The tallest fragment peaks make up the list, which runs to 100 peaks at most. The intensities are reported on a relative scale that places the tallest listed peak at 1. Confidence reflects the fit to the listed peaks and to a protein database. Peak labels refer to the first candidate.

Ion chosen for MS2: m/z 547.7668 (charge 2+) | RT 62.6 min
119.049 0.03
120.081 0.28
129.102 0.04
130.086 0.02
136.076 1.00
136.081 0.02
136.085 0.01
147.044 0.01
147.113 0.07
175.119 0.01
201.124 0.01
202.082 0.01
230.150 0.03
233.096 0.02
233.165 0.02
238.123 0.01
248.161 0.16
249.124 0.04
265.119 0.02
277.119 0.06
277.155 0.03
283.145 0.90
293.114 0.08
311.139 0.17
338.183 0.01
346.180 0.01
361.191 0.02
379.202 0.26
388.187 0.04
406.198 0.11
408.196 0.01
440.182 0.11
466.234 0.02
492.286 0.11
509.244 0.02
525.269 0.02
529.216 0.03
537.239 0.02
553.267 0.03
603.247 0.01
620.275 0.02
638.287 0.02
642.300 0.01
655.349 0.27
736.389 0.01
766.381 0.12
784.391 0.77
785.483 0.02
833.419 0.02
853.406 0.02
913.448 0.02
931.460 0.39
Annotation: y1 = 147.113 | y2 = 248.161 | y3 = 379.202 | y4 = 492.286 | y5 = 655.349 | y6 = 784.391 | y7 = 931.460 | y7²⁺ = 466.234 | b2 = 311.139 | b3 = 440.182 | b4 = 603.247 | y1-H2O = 129.102 | y1-NH3 = 130.086 | y2-H2O = 230.150 | y3-H2O = 361.191 | y6-H2O = 766.381 | y7-H2O = 913.448 | a2 = 283.145 | int(MT) = 233.096 | int(FE-CO) = 249.124 | int(EY-CO) = 265.119 | int(FE) = 277.119 | int(YI) = 277.155 | int(EY) = 293.114 | int(IMT) = 346.180 | int(EYI-H2O) = 388.187 | int(EYI) = 406.198 | int(YIM) = 408.196 | int(YIMT) = 509.244 | int(EYIM) = 537.239 | int(FEYI) = 553.267 | immonium F = 120.081 | immonium Y = 136.076
Proposed peptides:
1. YFEYIMTK [0.99]
Elemental formula: C53H75N9O14S; Matched intensity: 94%; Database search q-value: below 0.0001; Measured neutral mass: 1093.519 Da; Order not shown by the fragments: none

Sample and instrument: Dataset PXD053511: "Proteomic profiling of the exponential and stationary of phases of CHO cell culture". The sample was taken from Cricetulus griseus. Sample conditions: strain: CHO-K1GS (non-antibody producing); material: cell pellet; medium: CD FortiCHO with 4 mM L-glutamine; treatment: cycloheximide before harvest; dose: 100 µg/ml for 5 min; time: 96 h (exponential phase). Enzymatic digestion was performed using trypsin. Fragmentation by HCD; spectra measured on Orbitrap Eclipse.